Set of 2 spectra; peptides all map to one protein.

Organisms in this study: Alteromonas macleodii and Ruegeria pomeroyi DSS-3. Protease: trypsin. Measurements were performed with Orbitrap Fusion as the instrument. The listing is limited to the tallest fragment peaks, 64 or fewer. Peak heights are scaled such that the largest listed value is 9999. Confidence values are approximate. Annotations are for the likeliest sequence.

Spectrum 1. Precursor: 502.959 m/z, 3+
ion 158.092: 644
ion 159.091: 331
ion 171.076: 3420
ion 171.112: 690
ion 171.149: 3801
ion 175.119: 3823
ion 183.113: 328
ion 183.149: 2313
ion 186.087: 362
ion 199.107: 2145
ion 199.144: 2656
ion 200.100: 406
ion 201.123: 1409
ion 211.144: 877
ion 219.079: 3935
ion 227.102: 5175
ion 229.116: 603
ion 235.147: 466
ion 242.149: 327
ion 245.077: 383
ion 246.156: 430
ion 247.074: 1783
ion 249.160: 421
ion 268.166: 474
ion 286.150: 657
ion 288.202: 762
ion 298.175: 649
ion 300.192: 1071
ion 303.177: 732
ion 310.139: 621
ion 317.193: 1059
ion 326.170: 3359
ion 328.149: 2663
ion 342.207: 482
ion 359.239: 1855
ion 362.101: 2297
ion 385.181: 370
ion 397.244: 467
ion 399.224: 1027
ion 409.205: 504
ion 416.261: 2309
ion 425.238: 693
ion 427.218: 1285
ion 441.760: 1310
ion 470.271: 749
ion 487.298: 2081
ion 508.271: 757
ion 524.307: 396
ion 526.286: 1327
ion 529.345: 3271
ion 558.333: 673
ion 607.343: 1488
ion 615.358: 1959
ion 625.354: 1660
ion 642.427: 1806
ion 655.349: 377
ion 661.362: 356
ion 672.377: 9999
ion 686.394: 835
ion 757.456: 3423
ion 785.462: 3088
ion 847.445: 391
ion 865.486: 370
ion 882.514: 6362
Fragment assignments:
mz,ion
175.119,y1
288.202,y2
359.239,y3
487.298,y4
558.333,y5
615.358,y6
672.377,y7
785.462,y8
882.514,y9
441.760,y9^2
199.144,b2
300.192,b3
397.244,b4
526.286,b5
625.354,b6
158.092,y1-NH3
470.271,y4-NH3
655.349,y7-NH3
865.486,y9-NH3
508.271,b5-H2O
607.343,b6-H2O
171.149,a2
171.112,int. LG
183.113,int. VT-H2O
183.149,int. PL-CO
186.087,int. GGA
199.107,int. TP
200.100,int. AQ
201.123,int. VT
211.144,int. PL
227.102,int. PE
229.116,int. EV
268.166,int. PLG
298.175,int. VTP
310.139,int. TPE-H2O
326.170,int. PEV
328.149,int. TPE
427.218,int. VTPE
ID: VVTPEVPLGGAQAIR (prob. 99%)

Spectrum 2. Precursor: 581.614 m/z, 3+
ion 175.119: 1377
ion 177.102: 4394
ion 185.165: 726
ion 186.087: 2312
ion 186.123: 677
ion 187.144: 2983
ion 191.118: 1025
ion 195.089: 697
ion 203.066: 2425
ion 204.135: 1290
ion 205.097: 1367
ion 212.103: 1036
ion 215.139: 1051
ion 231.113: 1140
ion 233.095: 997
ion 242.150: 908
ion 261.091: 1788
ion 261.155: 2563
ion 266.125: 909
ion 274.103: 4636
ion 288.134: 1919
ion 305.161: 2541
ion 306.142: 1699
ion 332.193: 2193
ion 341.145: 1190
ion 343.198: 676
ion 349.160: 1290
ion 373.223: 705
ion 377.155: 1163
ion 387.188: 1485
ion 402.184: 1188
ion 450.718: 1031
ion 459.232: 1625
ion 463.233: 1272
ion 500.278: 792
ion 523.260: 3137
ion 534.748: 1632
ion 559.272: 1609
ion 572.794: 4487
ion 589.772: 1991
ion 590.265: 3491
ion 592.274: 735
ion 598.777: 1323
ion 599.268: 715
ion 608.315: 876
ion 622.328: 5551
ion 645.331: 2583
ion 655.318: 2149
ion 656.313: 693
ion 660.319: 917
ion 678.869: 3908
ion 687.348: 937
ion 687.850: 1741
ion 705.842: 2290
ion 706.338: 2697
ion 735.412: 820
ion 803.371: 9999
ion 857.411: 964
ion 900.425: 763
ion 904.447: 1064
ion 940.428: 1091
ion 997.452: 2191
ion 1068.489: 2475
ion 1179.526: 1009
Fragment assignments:
mz,ion
204.135,y2
261.155,y3
332.193,y4
463.233,y5
592.274,y6
803.371,y8
940.428,y9
997.452,y10
1068.489,y11
534.748,y11^2
598.777,y12^2
655.318,y13^2
705.842,y14^2
186.087,b3
186.123,y2-H2O
1179.526,y12-NH3
589.772,y12-H2O^2
590.265,y12-NH3^2
266.125,int. AGH
288.134,int. GFT-H2O
306.142,int. GFT
341.145,int. PNE
343.198,int. TLQ
349.160,int. HPN
706.338,y14^2 M+1
ID: GAGFTLQAGHPNEMAGGK (prob. 99%)

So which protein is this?
Gamma-glutamyltranspeptidase, putative (SPO3411, Q5LN01, Ruegeria pomeroyi).

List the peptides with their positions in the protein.
GAGFTLQAGHPNEMAGGK (388-405), VVTPEVPLGGAQAIR (489-503).

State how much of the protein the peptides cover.
33 of 525 residues, which is 6%.